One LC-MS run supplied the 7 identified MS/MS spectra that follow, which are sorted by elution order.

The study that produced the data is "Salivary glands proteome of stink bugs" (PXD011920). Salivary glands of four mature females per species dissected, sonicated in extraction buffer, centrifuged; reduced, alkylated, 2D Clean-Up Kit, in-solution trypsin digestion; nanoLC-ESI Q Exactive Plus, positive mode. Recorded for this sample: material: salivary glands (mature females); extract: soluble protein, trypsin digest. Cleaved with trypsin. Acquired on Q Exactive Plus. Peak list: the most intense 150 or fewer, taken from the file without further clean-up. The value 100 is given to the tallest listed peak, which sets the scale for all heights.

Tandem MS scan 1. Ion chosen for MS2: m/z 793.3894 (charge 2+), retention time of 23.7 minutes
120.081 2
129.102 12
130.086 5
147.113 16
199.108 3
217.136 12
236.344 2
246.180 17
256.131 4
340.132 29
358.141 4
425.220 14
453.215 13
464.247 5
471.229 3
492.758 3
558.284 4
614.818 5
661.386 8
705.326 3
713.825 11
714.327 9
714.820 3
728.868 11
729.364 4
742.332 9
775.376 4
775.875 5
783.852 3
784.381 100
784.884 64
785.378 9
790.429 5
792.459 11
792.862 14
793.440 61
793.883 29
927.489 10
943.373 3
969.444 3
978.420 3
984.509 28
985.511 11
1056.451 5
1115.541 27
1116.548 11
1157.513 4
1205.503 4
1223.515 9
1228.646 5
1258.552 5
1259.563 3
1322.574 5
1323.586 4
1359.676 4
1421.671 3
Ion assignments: 129.102 y1-18, 130.086 y1-17, 147.113 y1, 199.108 a2, 246.180 y2, 340.132 b3-18, 358.141 b3, 453.215 b4-18, 464.247 y9^2+, 471.229 b4, 492.758 y10^2+, 558.284 y11^2+, 614.818 y12^2+, 661.386 y7, 728.868 y14^2+, 729.364 y14^2+ isotope, 784.381 p-18^2+, 784.884 p-18^2+ isotope, 790.429 y8, 927.489 y9, 978.420 b9-18, 984.509 y10, 985.511 y10 isotope, 1115.541 y11, 1116.548 y11 isotope, 1223.515 b12-18, 1228.646 y12, 1322.574 b13-18, 1323.586 b13-18 isotope, 1359.676 y13
Likeliest peptide: EPMIMGHEASGTVVK
Confidence: almost certain
Mods: none
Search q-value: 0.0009

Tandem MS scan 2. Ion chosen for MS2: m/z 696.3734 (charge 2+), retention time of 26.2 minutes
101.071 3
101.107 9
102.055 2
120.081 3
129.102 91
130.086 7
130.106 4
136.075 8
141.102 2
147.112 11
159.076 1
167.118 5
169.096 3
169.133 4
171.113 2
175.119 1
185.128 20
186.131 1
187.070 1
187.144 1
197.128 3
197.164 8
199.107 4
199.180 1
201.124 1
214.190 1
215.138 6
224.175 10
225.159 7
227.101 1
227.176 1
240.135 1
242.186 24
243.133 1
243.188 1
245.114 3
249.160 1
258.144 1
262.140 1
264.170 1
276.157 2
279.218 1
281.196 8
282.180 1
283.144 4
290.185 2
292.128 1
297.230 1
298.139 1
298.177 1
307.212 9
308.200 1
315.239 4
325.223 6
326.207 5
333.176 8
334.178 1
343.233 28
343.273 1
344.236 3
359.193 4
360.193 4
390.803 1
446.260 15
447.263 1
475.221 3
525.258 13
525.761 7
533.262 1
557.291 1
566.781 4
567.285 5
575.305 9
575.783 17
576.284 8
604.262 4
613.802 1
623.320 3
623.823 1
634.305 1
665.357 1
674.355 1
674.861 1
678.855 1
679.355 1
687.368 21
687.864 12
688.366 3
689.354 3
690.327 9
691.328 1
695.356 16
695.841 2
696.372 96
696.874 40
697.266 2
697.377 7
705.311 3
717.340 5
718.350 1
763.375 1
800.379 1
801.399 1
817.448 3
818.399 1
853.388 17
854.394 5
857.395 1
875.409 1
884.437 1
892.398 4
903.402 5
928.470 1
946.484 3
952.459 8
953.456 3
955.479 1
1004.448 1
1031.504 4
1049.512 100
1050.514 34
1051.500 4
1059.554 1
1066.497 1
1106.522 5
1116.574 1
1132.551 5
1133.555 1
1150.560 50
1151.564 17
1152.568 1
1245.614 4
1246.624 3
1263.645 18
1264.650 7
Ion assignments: 101.107 a1, 102.055 immonium E, 129.102 y1-18, 130.086 y1-17, 130.106 y1-18 isotope, 136.075 immonium Y, 147.112 y1, 159.076 GE-28 internal, 169.133 PV-28 internal, 171.113 LG internal, 187.070 GE internal, 187.144 LT-28 internal, 197.128 PV internal, 199.107 TP internal, 214.190 a2, 215.138 LT internal, 224.175 b2-18, 225.159 b2-17, 242.186 b2, 243.133 EL internal, 243.188 b2 isotope, 258.144 y2-18, 276.157 y2, 298.177 TPV internal, 315.239 a3, 325.223 b3-18, 326.207 b3-17, 333.176 y3, 334.178 y3 isotope, 343.233 b3, 344.236 b3 isotope, 360.193 PVY internal, 446.260 y4, 447.263 y4 isotope, 525.258 y9^2+, 525.761 y9^2+ isotope, 557.291 y5-18, 566.781 y10-18^2+, 567.285 y10-18^2+ isotope, 575.305 y5, 575.783 y10^2+, 576.284 y10^2+ isotope, 604.262 PVYDE internal, 623.320 b11^2+, 623.823 b11^2+ isotope, 687.368 p-18^2+, 687.864 p-18^2+ isotope, 688.366 p-18^2+ 2nd isotope, 690.327 y6, 691.328 y6 isotope, 696.372 p^2+, 696.874 p^2+ isotope, 697.377 p^2+ 2nd isotope, 717.340 PVYDEL internal, 817.448 b7, 853.388 y7, 854.394 y7 isotope, 928.470 b8-18, 946.484 b8, 952.459 y8, 953.456 y8 isotope, 1031.504 y9-18, 1049.512 y9, 1050.514 y9 isotope, 1132.551 y10-18, 1133.555 y10-18 isotope, 1150.560 y10, 1151.564 y10 isotope, 1152.568 y10 2nd isotope, 1263.645 y11, 1264.650 y11 isotope
Likeliest peptide: KLTPVYDELGEK
Confidence: almost certain
Mods: none
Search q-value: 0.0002

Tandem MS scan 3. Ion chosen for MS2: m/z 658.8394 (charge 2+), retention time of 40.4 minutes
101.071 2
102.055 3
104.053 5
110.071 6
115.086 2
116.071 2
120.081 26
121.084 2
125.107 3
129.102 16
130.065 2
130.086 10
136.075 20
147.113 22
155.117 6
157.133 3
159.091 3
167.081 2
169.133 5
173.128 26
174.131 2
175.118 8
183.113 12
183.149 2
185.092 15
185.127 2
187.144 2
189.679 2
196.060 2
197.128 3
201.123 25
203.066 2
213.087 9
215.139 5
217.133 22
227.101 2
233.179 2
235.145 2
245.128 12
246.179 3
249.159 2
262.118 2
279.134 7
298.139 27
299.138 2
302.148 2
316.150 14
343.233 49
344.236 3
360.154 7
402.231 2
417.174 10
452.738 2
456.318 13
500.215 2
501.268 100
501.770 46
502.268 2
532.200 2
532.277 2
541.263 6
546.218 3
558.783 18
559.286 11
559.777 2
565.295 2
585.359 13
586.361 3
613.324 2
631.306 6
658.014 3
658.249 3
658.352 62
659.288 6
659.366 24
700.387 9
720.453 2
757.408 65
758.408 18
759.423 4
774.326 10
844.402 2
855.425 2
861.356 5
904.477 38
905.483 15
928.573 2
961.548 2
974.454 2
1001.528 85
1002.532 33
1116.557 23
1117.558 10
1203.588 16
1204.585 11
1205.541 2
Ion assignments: 102.055 immonium E, 120.081 immonium F, 121.084 immonium F isotope, 129.102 y1-18, 130.086 y1-17, 147.113 y1, 169.133 PV-28 internal, 173.128 a2, 174.131 a2 isotope, 183.113 b2-18, 185.092 DP-28 internal, 197.128 PV internal, 201.123 b2, 203.066 SD internal, 213.087 DP internal, 217.133 PF-28 internal, 245.128 PF internal, 246.179 y2, 298.139 b3-18, 302.148 PFG internal, 316.150 b3, 343.233 y3, 344.236 y3 isotope, 360.154 DPF internal, 417.174 DPFG internal, 452.738 y8^2+, 456.318 y4, 501.268 y9^2+, 501.770 y9^2+ isotope, 502.268 y9^2+ 2nd isotope, 546.218 PFGDE internal, 558.783 y10^2+, 559.286 y10^2+ isotope, 585.359 y5, 586.361 y5 isotope, 700.387 y6, 757.408 y7, 758.408 y7 isotope, 861.356 b8, 904.477 y8, 905.483 y8 isotope, 974.454 b9, 1001.528 y9, 1002.532 y9 isotope, 1116.557 y10, 1117.558 y10 isotope, 1203.588 y11, 1204.585 y11 isotope
Likeliest peptide: LSDPFGDELPVK
Confidence: almost certain
Mods: none
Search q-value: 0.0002

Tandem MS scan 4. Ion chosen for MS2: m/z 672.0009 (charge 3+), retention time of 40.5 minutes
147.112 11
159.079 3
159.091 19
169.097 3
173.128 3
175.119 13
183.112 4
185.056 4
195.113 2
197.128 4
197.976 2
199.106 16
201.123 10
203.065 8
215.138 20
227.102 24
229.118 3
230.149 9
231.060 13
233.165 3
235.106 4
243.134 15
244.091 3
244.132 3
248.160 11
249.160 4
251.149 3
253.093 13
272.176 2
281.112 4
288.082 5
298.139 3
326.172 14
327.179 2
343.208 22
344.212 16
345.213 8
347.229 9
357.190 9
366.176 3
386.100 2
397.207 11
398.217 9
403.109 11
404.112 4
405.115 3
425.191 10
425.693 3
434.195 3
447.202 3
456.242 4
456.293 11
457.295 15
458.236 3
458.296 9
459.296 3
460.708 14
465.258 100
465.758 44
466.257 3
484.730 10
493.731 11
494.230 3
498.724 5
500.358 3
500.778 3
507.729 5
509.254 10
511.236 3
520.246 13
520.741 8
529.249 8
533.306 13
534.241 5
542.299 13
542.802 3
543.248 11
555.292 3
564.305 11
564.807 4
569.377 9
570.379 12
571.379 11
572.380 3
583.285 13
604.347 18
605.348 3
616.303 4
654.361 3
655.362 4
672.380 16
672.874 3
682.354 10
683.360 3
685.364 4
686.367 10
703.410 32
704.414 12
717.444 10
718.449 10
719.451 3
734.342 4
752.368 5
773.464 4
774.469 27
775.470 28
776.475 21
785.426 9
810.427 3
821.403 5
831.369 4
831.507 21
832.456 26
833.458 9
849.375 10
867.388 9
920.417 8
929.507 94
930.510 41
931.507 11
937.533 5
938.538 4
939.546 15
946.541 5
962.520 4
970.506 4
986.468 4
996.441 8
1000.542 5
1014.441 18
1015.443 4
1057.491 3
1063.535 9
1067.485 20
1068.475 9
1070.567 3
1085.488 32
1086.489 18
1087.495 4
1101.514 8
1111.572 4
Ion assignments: 147.112 y1, 159.091 immonium W, 169.097 AP internal, 173.128 VT-28 internal, 183.112 VT-18 internal, 199.106 PE-28 internal, 201.123 VT internal, 215.138 IE-28 internal, 227.102 PE internal, 229.118 EV internal, 230.149 a2, 243.134 IE internal, 248.160 y2, 251.149 HI internal, 253.093 DH internal, 298.139 APE internal, 326.172 PEV internal, 343.208 y6-18^2+, 347.229 y3, 357.190 VAW internal, 366.176 DHI internal, 397.207 APEV internal, 425.191 b7-18^2+, 425.693 b7-18^2+ isotope, 434.195 b7^2+, 458.236 AWVT internal, 465.258 y8^2+, 465.758 y8^2+ isotope, 466.257 y8^2+ 2nd isotope, 498.724 b8-18^2+, 500.778 y9^2+, 507.729 b8^2+, 533.306 y4, 534.241 b9-18^2+, 543.248 b9^2+, 583.285 PEVAW internal, 604.347 y5, 605.348 y5 isotope, 682.354 PEVAWV internal, 683.360 PEVAWV internal isotope, 703.410 y6, 704.414 y6 isotope, 734.342 b6-18, 832.456 y7, 833.458 y7 isotope, 849.375 b7-18, 867.388 b7, 929.507 y8, 930.510 y8 isotope, 931.507 y8 2nd isotope, 996.441 b8-18, 1000.542 y9, 1014.441 b8, 1015.443 b8 isotope, 1057.491 a9, 1067.485 b9-18, 1085.488 b9, 1086.489 b9 isotope, 1087.495 b9 2nd isotope
Likeliest peptide: EKDHIEDFAPEVAWVTK
Confidence: almost certain
Mods: none
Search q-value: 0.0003

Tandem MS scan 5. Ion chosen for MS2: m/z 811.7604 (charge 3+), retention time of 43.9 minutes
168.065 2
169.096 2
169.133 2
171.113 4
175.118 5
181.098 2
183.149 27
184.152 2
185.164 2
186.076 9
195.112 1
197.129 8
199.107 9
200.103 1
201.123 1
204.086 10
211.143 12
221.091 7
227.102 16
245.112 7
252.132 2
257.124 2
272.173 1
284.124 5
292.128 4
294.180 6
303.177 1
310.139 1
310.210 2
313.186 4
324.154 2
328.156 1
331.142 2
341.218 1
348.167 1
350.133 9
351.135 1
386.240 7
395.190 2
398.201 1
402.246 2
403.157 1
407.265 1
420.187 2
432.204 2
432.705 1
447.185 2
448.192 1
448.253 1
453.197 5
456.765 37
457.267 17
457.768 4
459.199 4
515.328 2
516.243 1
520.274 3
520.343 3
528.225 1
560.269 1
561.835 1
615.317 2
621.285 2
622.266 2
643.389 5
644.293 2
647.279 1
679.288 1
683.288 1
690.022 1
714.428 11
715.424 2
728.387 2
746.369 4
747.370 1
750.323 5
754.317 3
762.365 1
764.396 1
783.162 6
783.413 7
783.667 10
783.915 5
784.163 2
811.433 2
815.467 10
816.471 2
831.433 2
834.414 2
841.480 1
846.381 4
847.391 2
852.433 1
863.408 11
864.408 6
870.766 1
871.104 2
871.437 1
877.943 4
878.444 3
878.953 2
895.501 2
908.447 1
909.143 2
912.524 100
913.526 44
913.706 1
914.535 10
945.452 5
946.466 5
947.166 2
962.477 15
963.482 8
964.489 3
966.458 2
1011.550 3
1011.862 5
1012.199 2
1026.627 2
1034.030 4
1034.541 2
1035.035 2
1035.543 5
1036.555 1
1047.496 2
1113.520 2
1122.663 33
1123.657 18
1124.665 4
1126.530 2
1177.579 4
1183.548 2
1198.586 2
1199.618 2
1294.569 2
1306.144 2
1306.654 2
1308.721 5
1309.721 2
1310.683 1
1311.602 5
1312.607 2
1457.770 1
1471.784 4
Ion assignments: 171.113 PT-28 internal, 175.118 y1, 181.098 PT-18 internal, 183.149 PI-28 internal, 184.152 PI-28 internal isotope, 199.107 PT internal, 200.103 AQ internal, 211.143 PI internal, 221.091 YG internal, 227.102 EP internal, 257.124 QQ internal, 284.124 GEP internal, 292.128 QY internal, 303.177 y2, 313.186 AQL internal, 331.142 b3, 341.218 QLV internal, 350.133 YGE internal, 351.135 YGE internal isotope, 398.201 PTAQ internal, 402.246 y3, 420.187 QQY internal, 447.185 YGEP internal, 448.192 YGEP internal isotope, 448.253 y8-17^2+, 456.765 y8^2+, 457.267 y8^2+ isotope, 457.768 y8^2+ 2nd isotope, 459.199 b4, 515.328 y4, 561.835 y10^2+, 622.266 b5, 643.389 y5, 714.428 y6, 750.323 b6, 815.467 y7, 816.471 y7 isotope, 846.381 b7-17, 847.391 b7-17 isotope, 863.408 b7, 864.408 b7 isotope, 895.501 y8-17, 912.524 y8, 913.526 y8 isotope, 914.535 y8 2nd isotope, 945.452 b8-17, 962.477 b8, 963.482 b8 isotope, 964.489 b8 2nd isotope, 1122.663 y10, 1123.657 y10 isotope, 1124.665 y10 2nd isotope, 1294.569 b11-17, 1308.721 y12, 1309.721 y12 isotope, 1311.602 b11, 1312.607 b11 isotope, 1471.784 y13
Likeliest peptide: MAQQYQLVYGEPIPTAQLVQR
Confidence: almost certain
Mods: none
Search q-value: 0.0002

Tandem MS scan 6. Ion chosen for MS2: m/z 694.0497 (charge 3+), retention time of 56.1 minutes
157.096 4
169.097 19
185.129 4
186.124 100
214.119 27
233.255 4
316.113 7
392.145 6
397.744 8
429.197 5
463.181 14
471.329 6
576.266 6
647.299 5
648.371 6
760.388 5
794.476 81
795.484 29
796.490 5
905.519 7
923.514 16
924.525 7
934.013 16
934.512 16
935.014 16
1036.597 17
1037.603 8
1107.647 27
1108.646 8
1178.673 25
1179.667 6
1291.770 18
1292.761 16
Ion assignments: 185.129 AI internal, 186.124 a2, 214.119 b2, 316.113 DEA internal, 392.145 FDE internal, 397.744 y7^2+, 429.197 DEAI internal, 463.181 FDEA internal, 471.329 y4, 648.371 PPEPVK internal, 794.476 y7, 795.484 y7 isotope, 796.490 y7 2nd isotope, 905.519 y8-18, 923.514 y8, 924.525 y8 isotope, 934.013 y17^2+, 934.512 y17^2+ isotope, 935.014 y17^2+ 2nd isotope, 1036.597 y9, 1037.603 y9 isotope, 1107.647 y10, 1108.646 y10 isotope, 1178.673 y11, 1179.667 y11 isotope, 1291.770 y12
Likeliest peptide: NVFDEAILAALEPPEPVKK
Confidence: highly likely
Mods: none
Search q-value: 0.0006

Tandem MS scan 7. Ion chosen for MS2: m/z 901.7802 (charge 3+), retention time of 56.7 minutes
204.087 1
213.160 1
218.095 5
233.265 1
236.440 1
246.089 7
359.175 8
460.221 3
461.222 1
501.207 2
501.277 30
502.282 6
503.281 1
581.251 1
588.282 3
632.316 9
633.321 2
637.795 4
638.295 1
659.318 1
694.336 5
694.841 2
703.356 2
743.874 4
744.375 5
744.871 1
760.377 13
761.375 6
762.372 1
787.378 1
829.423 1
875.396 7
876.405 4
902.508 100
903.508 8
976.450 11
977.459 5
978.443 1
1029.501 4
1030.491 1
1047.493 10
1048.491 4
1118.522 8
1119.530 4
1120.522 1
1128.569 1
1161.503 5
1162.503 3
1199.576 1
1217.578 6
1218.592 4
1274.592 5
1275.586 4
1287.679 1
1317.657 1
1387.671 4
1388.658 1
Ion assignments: 213.160 LV internal, 218.095 a2, 246.089 b2, 359.175 b3, 460.221 b4, 461.222 b4 isotope, 501.277 y4, 502.282 y4 isotope, 503.281 y4 2nd isotope, 588.282 b6, 632.316 y5, 633.321 y5 isotope, 659.318 b7, 703.356 y6, 760.377 y7, 761.375 y7 isotope, 762.372 y7 2nd isotope, 787.378 b8, 875.396 y8, 876.405 y8 isotope, 976.450 y9, 977.459 y9 isotope, 1047.493 y10, 1048.491 y10 isotope, 1118.522 y11, 1119.530 y11 isotope, 1161.503 b12, 1162.503 b12 isotope, 1199.576 y12-18, 1217.578 y12, 1274.592 b13, 1275.586 b13 isotope, 1387.671 b14
Likeliest peptide: NMITGAAQMDGAILVVAATDGAMPQTR
Confidence: almost certain
Mods: none
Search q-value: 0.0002